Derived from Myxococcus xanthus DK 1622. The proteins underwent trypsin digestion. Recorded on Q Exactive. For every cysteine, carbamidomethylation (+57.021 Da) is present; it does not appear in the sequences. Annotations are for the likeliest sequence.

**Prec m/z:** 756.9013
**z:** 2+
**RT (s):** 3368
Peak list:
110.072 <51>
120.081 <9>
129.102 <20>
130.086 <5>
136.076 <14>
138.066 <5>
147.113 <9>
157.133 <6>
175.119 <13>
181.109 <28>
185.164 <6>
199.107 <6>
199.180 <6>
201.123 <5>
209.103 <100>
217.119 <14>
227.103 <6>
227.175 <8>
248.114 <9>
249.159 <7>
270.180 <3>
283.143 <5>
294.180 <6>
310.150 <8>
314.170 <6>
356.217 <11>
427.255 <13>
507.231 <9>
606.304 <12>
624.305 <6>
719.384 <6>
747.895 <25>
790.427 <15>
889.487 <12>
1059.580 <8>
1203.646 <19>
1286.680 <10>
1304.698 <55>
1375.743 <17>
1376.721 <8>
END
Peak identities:
209.103  b2+
1304.698  y14+
110.072  imm. H
181.109  a2+
747.895  prec-H2O++
1203.646  y13+
1375.743  y15+
790.427  y8+
175.119  y1+
606.304  y6+
889.487  y9+
1286.680  y14-H2O+
507.231  y5+
1059.580  y11+
310.150  b3+
719.384  y7+
624.305  b7+
270.180  GLV internal
Hits:
  HATGSGLVAIVGMSGR | 0.99
Mods: none
Molecular formula: C63H109N21O20S
Precursor mass error: +0.1 ppm
Explained intensity: 68%
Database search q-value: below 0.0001
Protein match: Non-ribosomal peptide synthetase/polyketide synthase (MXAN_3779, Q1D5W2)
Location: 6425-6440
Measured neutral mass: 1511.788 Da